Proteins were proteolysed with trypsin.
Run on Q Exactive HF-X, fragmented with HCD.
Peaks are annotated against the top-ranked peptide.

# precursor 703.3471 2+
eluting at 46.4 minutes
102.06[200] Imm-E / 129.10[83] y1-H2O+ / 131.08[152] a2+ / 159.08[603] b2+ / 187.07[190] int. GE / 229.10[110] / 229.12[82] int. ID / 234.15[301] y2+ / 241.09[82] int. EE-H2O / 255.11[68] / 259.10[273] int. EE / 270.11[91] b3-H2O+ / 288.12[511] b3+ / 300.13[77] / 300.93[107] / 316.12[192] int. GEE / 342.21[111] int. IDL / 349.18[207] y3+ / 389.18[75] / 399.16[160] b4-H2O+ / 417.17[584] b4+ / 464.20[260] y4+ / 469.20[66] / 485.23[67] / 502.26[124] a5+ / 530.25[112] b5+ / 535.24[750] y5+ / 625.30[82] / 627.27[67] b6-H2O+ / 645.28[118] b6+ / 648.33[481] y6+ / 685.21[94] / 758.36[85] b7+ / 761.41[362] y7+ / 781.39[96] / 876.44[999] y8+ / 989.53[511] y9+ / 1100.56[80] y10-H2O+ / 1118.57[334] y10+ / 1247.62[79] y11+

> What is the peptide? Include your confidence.
TGEEIDLIADDSK (99%)

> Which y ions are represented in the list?
y2, y3, y4, y5, y6, y7, y8, y9, y10 and y11.

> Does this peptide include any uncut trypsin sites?
Zero.

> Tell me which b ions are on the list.
b2, b3, b4, b5, b6 and b7.

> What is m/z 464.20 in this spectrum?
What appears at m/z 464.20 is y4+, namely the last 4 residues (DDSK), charge 1+.